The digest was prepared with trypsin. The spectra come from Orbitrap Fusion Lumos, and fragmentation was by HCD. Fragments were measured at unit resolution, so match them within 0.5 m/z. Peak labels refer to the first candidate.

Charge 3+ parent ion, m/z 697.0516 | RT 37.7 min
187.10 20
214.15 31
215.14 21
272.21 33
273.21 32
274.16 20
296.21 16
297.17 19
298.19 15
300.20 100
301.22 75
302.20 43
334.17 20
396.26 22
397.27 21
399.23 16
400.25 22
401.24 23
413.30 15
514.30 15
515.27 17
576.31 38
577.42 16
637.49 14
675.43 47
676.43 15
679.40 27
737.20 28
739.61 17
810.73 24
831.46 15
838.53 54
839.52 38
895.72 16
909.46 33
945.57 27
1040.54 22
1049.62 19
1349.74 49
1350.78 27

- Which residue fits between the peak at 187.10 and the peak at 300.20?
  The residue matching the gap of 113.10 is leucine or isoleucine (L/I), residue mass 113.08.

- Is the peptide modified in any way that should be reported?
  No modifications to list.

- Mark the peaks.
  576.31 -> y5; 675.43 -> y6 +V; 838.53 -> y7 +Y; 909.46 -> y8 +A; 1040.54 -> y9 +M; 1349.74 -> y12 +PLV; 739.61 -> y13 2+ +K; 895.72 -> y16 2+ +IAQ; 187.10 -> b2 +DA; 300.20 -> b3 +L; 413.30 -> b4 +I; 1049.62 -> b10; 396.26 -> b4-NH3; 272.21 -> a3; 577.42 -> y5 isotope; 676.43 -> y6 isotope; 1350.78 -> y12 isotope

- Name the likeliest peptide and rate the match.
  DALIAQKPLVMAYVTDNVK, very strong

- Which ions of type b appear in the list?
  b2, b3, b4 and b10.